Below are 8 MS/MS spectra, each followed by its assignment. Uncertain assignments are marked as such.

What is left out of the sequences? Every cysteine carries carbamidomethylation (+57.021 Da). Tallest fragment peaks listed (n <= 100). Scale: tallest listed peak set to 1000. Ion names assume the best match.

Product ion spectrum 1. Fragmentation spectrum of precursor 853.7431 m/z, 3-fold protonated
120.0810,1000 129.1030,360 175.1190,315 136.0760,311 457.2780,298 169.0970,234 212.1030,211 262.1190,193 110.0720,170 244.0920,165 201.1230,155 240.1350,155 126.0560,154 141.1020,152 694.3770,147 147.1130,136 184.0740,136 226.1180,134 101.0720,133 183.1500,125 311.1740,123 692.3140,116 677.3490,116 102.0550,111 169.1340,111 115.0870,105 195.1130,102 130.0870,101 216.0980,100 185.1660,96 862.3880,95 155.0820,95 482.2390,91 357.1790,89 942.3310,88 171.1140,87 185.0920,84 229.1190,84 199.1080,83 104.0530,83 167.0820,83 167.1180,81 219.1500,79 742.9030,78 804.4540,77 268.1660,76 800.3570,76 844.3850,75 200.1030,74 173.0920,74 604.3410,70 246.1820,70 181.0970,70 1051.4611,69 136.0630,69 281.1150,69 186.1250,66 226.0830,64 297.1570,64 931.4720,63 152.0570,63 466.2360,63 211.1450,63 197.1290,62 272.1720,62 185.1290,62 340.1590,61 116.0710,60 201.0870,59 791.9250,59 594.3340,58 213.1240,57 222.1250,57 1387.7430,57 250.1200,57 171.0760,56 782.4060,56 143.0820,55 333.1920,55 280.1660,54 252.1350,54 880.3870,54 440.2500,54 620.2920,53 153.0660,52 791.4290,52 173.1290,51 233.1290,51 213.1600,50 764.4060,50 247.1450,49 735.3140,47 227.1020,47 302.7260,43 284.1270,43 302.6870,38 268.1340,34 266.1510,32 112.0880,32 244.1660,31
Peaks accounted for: 147.11 y1 | 246.18 y2 | 457.28 y4 | 604.34 y5 | 804.45 y7 | 1387.74 y12 | 694.38 y12 2+ | 742.90 y13 2+ | 791.43 y14 2+ | 129.10 y1-H2O | 130.09 y1-NH3 | 440.25 y4-NH3 | 692.31 b6-H2O | 880.39 b8-H3PO4 | 311.17 internal PNV | 101.07 immonium Q | 112.09 immonium R-NH3 | 120.08 immonium F | 791.93 y14 2+ M+1
ID: ARTT[Phospho]SLST[Phospho]PPPPNQFSLFPNVK
Reliability: 15%
Not ruled out: ARTT[Phospho]S[Phospho]LSTPPPPNQFSLFPNVK, probability 10%; ARTTS[Phospho]LST[Phospho]PPPPNQFSLFPNVK, probability 10%; ARTTSLS[Phospho]T[Phospho]PPPPNQFSLFPNVK, probability 10%

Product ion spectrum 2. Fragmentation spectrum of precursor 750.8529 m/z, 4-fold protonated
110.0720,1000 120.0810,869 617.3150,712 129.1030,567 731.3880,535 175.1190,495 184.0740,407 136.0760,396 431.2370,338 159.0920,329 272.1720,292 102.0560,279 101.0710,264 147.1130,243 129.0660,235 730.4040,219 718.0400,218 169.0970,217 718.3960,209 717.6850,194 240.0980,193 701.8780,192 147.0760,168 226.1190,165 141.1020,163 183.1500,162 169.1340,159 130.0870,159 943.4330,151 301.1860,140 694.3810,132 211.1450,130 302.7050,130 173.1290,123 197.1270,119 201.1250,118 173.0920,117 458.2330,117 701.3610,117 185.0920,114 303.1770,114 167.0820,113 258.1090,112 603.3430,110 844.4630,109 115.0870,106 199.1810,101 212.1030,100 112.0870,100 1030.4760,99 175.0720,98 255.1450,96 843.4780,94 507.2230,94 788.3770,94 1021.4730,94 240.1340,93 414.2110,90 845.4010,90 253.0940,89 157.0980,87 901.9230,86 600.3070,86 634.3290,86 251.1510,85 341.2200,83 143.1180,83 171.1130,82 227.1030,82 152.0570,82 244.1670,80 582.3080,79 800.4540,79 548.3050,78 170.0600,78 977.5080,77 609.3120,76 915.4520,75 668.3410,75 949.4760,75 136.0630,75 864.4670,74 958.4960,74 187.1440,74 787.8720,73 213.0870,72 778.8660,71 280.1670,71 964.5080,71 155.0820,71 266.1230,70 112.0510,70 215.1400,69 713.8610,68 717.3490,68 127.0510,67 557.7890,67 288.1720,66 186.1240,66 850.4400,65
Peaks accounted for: 175.12 y1 | 303.18 y2 | 431.24 y3 | 617.32 y4 | 730.40 y5 | 843.48 y6 | 958.50 y7 | 175.07 b2 | 915.45 b9 | 458.23 b9 2+ | 414.21 y3-NH3 | 258.11 b3-H2O | 1030.48 b19-H3PO4 2+ | 147.08 a2 | 101.07 immonium Q | 102.06 immonium E | 110.07 immonium H | 112.09 immonium R-NH3 | 159.09 immonium W
ID: SSTLDSARPLLS[Phospho]HHDTEDDLLWQQR
Reliability: 25%
Not ruled out: SST[Phospho]LDSARPLLSHHDTEDDLLWQQR, probability 20%; SSTLDSARPLLSHHDT[Phospho]EDDLLWQQR, probability 15%; SSTLDS[Phospho]ARPLLSHHDTEDDLLWQQR, probability 10%

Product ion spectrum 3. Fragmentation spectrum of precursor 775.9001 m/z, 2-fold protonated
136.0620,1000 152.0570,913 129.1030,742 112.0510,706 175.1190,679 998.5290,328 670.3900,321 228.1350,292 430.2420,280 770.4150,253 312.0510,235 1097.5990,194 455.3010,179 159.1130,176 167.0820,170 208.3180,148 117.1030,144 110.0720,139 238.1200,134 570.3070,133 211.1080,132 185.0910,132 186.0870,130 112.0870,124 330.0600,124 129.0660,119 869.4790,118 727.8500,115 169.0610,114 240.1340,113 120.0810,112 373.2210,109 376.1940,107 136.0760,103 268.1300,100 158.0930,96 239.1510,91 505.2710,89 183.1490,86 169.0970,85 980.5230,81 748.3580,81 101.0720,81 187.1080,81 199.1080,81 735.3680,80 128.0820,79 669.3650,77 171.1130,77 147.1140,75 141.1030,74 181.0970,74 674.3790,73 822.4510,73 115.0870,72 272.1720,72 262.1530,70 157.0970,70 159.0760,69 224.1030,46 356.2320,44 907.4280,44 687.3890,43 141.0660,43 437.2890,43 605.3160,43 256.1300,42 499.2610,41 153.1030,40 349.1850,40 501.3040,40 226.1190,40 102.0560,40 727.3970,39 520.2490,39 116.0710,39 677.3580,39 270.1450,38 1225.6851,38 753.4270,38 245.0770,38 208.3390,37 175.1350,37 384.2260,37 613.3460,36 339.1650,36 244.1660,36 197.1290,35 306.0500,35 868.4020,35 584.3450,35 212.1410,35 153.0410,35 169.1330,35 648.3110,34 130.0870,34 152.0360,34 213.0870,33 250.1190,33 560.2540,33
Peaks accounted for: 175.12 y1 | 262.15 y2 | 430.24 y4 | 868.40 y8 | 228.14 b2 | 356.23 b3 | 455.30 b4 | 584.35 b5 | 158.09 y1-NH3 | 499.26 y5-H3PO4 | 570.31 y6-H3PO4 | 669.37 y7-H3PO4 | 770.42 y8-H3PO4 | 869.48 y9-H3PO4 | 998.53 y10-H3PO4 | 1097.60 y11-H3PO4 | 1225.69 y12-H3PO4 | 613.35 y12-H3PO4 2+ | 211.11 b2-NH3 | 437.29 b4-H2O | 384.23 b7-NH3 2+ | 238.12 internal PAS-H2O | 256.13 internal PAS | 101.07 immonium Q | 102.06 immonium E | 112.09 immonium R-NH3
ID: VQKVEVTVAS[Phospho]PASR
Reliability: 98%
Molecular formula: C63H112N19O24P
Error: -0.6 ppm
Share of listed intensity explained: 29%
From protein: DNA (cytosine-5-)-methyltransferase (dim-2, Q3Y3Z1)

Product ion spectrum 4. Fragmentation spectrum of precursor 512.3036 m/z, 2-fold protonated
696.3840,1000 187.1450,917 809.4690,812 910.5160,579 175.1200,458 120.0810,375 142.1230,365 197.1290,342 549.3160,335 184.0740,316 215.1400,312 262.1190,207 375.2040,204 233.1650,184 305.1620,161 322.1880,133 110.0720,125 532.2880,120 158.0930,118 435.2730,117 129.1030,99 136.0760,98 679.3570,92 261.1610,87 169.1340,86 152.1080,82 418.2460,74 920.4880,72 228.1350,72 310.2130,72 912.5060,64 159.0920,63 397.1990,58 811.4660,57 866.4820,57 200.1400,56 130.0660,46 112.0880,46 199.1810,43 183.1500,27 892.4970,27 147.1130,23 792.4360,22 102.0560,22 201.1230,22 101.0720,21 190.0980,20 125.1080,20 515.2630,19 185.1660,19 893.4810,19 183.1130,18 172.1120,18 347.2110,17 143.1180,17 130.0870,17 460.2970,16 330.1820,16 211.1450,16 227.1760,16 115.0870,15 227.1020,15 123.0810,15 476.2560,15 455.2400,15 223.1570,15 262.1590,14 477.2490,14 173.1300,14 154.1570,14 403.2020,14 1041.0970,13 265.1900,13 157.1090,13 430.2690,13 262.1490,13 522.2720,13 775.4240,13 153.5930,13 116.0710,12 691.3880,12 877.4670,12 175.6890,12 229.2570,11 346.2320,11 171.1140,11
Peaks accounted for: 175.12 y1 | 322.19 y2 | 435.27 y3 | 549.32 y4 | 696.38 y5 | 809.47 y6 | 910.52 y7 | 215.14 b2 | 157.11 y1-H2O | 158.09 y1-NH3 | 305.16 y2-NH3 | 418.25 y3-NH3 | 532.29 y4-NH3 | 679.36 y5-NH3 | 792.44 y6-NH3 | 197.13 b2-H2O | 310.21 b3-H2O | 187.15 a2 | 200.14 internal NL-CO | 228.14 internal NL | 233.17 internal IF-CO | 261.16 internal IF | 262.12 internal FN | 375.20 internal IFN | 522.27 internal FNLF | 112.09 immonium R-NH3 | 120.08 immonium F
ID: ITIFNLFR
Reliability: 99%
Molecular formula: C50H78N12O11
Error: +1.3 ppm
Share of listed intensity explained: 75%
From protein: Leucine Rich Repeat domain-containing protein (NCU00046, U9WGL9)

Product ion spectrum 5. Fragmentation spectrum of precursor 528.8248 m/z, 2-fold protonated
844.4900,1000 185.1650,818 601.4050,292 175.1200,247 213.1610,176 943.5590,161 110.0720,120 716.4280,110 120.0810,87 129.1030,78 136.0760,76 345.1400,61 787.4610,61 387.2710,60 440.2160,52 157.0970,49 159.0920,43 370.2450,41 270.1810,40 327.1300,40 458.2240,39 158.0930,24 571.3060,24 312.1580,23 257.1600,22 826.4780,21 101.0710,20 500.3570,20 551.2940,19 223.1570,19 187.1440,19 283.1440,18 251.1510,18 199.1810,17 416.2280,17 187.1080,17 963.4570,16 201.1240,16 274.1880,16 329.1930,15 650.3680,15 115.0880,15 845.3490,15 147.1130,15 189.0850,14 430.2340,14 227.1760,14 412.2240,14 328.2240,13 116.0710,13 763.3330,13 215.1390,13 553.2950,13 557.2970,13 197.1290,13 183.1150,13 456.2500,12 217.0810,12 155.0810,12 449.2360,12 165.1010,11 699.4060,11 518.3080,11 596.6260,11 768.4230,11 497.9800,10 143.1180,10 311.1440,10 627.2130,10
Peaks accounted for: 175.12 y1 | 274.19 y2 | 387.27 y3 | 500.36 y4 | 601.41 y5 | 716.43 y6 | 787.46 y7 | 844.49 y8 | 943.56 y9 | 213.16 b2 | 270.18 b3 | 456.25 b5 | 557.30 b6 | 158.09 y1-NH3 | 257.16 y2-NH3 | 370.25 y3-NH3 | 699.41 y6-NH3 | 826.48 y8-H2O | 185.17 a2 | 129.10 internal VG-CO | 157.10 internal VG | 187.14 internal TI-CO | 197.13 internal TI-H2O | 199.18 internal IL-CO | 215.14 internal TI | 217.08 internal DT | 227.18 internal IL | 328.22 internal TIL | 345.14 internal GADT
ID: IVGADTILVR
Reliability: 99%
Molecular formula: C47H85N13O14
Error: +1.1 ppm
Share of listed intensity explained: 78%
From protein: Probable endonuclease LCL3 (NCU02134, Q7SE42)

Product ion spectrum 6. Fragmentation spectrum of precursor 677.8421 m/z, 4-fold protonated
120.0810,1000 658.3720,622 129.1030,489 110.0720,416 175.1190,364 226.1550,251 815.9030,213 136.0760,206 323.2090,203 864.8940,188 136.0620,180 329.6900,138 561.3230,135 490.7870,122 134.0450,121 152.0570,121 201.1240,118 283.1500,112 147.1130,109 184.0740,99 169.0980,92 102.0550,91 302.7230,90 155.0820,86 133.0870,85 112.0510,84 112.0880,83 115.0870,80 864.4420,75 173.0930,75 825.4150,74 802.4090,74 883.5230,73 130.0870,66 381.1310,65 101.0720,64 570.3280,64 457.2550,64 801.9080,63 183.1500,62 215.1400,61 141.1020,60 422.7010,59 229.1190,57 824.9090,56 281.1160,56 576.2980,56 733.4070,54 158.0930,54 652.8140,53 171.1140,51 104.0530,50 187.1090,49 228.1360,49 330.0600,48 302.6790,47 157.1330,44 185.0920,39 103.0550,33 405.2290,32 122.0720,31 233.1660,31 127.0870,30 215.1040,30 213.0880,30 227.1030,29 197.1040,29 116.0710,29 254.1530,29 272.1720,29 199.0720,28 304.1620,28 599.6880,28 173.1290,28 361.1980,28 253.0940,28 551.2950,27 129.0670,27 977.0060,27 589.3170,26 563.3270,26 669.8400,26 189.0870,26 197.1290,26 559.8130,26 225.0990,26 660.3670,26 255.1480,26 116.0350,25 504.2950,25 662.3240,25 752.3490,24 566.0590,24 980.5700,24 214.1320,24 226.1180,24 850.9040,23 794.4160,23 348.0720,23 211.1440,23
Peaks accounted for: 175.12 y1 | 405.23 y3 | 504.30 y4 | 561.32 y5 | 658.37 y6 | 329.69 y6 2+ | 883.52 y8 | 980.57 y9 | 490.79 y9 2+ | 214.13 b2 | 381.13 b3 | 864.89 b15 2+ | 158.09 y1-NH3 | 197.10 b2-NH3 | 283.15 b3-H3PO4 | 815.90 b15-H3PO4 2+ | 864.44 b16-H3PO4 2+ | 977.01 b18-H3PO4 2+ | 254.15 internal PGV | 323.21 internal PPK | 102.06 immonium E | 104.05 immonium M | 112.09 immonium R-NH3 | 120.08 immonium F
ID: GRS[Phospho]PSETGFISRFPEPPKPGVMVR
Reliability: 90%
Molecular formula: C117H187N34O36PS
Error: +3.2 ppm
Share of listed intensity explained: 43%
From protein: Uncharacterized protein (NCU04661, Q7S3B3)

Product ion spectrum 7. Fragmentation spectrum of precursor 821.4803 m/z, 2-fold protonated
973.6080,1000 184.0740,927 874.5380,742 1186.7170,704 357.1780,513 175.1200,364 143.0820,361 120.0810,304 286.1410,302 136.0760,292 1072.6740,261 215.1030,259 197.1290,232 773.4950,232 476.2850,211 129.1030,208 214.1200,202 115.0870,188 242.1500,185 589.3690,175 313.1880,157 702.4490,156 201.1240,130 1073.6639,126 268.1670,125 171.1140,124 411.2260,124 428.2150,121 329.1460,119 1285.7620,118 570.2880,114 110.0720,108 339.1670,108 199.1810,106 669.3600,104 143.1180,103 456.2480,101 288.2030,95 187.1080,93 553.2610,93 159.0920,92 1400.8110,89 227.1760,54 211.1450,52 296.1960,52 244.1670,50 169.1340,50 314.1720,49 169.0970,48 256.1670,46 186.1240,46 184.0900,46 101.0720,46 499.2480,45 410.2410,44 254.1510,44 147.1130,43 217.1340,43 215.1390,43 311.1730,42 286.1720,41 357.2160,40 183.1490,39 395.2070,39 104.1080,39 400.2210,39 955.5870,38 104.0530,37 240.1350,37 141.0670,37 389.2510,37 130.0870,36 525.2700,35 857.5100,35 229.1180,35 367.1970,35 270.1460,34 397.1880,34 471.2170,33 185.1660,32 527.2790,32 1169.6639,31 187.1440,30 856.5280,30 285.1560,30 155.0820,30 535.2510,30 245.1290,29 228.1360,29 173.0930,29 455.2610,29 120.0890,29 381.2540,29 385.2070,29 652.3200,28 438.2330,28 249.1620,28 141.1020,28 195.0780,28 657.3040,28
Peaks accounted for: 175.12 y1 | 288.20 y2 | 389.25 y3 | 476.29 y4 | 589.37 y5 | 702.45 y6 | 773.50 y7 | 874.54 y8 | 973.61 y9 | 1072.67 y10 | 1186.72 y11 | 1400.81 y13 | 143.08 b2 | 242.15 b3 | 357.18 b4 | 456.25 b5 | 570.29 b6 | 669.36 b7 | 856.53 y8-H2O | 857.51 y8-NH3 | 955.59 y9-H2O | 339.17 b4-H2O | 438.23 b5-H2O | 553.26 b6-NH3 | 115.09 a2 | 143.12 internal AV-CO | 155.08 internal TA-H2O | 171.11 internal AV | 173.09 internal TA | 186.12 internal VN-CO | 187.11 internal VD-CO | 187.14 internal TL-CO | 197.13 internal TL-H2O | 199.18 internal LL-CO | 201.12 internal VT | 214.12 internal VN | 215.10 internal VD | 215.14 internal TL | 227.18 internal LL | 286.14 internal AVD | 313.19 internal VNV | 314.17 internal VDV | 329.15 internal DVN | 385.21 internal AVDV | 428.22 internal VDVN
ID: AAVDVNVVTALLSTLR
Reliability: 99%
Molecular formula: C72H128N20O23
Error: -0.0 ppm
Share of listed intensity explained: 67%
From protein: HEAT repeat containing protein (NCU08993, Q7S2X7)

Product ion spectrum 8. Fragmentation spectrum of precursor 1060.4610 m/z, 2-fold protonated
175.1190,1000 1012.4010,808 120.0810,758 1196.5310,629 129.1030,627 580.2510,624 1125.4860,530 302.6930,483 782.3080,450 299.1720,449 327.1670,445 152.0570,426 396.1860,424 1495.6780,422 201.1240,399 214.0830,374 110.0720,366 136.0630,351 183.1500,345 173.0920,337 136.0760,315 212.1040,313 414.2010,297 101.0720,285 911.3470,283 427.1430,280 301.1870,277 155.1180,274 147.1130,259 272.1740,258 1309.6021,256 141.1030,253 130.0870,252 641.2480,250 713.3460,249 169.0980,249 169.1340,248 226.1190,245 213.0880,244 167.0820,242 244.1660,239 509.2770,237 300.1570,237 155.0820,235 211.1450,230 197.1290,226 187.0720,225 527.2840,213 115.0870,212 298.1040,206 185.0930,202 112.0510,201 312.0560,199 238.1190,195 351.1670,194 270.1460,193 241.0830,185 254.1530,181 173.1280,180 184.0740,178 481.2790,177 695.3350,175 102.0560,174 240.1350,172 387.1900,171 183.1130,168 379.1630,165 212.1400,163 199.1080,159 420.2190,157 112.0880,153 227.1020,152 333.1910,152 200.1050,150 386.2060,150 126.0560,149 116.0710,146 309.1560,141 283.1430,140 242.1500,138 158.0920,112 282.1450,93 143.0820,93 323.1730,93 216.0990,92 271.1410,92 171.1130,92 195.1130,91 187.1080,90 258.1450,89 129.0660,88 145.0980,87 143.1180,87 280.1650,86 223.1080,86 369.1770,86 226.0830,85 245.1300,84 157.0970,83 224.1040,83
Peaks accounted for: 175.12 y1 | 333.19 y3 | 420.22 y4 | 580.25 y5 | 782.31 y7 | 911.35 y8 | 1012.40 y9 | 1125.49 y10 | 1196.53 y11 | 1309.60 y12 | 1495.68 y14 | 312.06 b3 | 158.09 y1-NH3 | 214.08 b3-H3PO4 | 327.17 b4-H3PO4 | 414.20 b5-H3PO4 | 527.28 b6-H3PO4 | 713.35 b8-H3PO4 | 240.14 internal SLG-H2O | 258.15 internal SLG | 282.15 internal LGE-H2O | 300.16 internal LGE | 387.19 internal SLGE | 102.06 immonium E | 112.09 immonium R-NH3
ID: SGS[Phospho]ISLGELALTESDCSSAR
Reliability: 55%
Not ruled out: S[Phospho]GSISLGELALTESDCSSAR, probability 25%; SGSIS[Phospho]LGELALTESDCSSAR, probability 15%
From protein: Peptidyl-prolyl cis-trans isomerase ssp-1 (ssp-1, O60045)

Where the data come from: The biological source of the sample is Neurospora crassa. Digestion protease: trypsin. The spectra were recorded on Q Exactive.